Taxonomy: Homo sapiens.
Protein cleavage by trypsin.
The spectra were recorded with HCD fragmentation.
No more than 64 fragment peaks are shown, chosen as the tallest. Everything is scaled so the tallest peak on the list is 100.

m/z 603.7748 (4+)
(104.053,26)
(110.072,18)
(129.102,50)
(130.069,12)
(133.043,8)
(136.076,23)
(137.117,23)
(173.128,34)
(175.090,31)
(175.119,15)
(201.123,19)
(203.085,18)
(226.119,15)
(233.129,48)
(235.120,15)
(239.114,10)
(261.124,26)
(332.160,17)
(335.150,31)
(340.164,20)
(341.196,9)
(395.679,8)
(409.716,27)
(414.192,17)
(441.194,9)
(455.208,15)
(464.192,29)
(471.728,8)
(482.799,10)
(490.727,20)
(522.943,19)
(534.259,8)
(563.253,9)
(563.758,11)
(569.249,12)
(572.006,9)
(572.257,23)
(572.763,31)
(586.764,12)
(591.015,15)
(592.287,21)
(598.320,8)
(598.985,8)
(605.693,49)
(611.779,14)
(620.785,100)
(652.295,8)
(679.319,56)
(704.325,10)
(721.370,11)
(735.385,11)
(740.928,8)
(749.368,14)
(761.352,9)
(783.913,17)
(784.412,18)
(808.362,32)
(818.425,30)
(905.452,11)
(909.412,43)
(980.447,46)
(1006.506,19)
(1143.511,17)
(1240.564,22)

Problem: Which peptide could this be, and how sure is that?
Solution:
* MATHQKDC(cam)SLPYATESKEC(cam)R [firm]

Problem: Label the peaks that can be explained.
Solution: {"104.053": "immonium M", "110.072": "immonium H", "133.043": "immonium C(cam)", "136.076": "immonium Y", "173.128": "int(SL-CO)", "175.090": "a2", "175.119": "y1", "201.123": "int(SL)", "203.085": "b2", "233.129": "int(PY-CO)", "239.114": "int(TH)", "261.124": "int(PY)", "332.160": "int(PYA)", "335.150": "y2", "340.164": "y5++", "395.679": "y6-H2O++", "414.192": "y10+++", "441.194": "b4", "455.208": "y7++", "464.192": "y3", "490.727": "y8++", "563.253": "y9-H2O++", "563.758": "y9-H2O++ M+1", "569.249": "b5", "572.257": "y9++", "572.763": "y9++ M+1", "586.764": "b10++", "592.287": "y4", "611.779": "y10-H2O++", "620.785": "y10++", "679.319": "y5", "808.362": "y6", "909.412": "y7", "980.447": "y8", "1143.511": "y9", "1240.564": "y10"}

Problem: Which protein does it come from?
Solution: Fibulin-1 (FBLN1, P23142), residues 43 to 62.

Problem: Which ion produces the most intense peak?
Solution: You are looking at y10++ at m/z 620.785, which corresponds to the last 10 residues (PYATESKECR), charge 2+.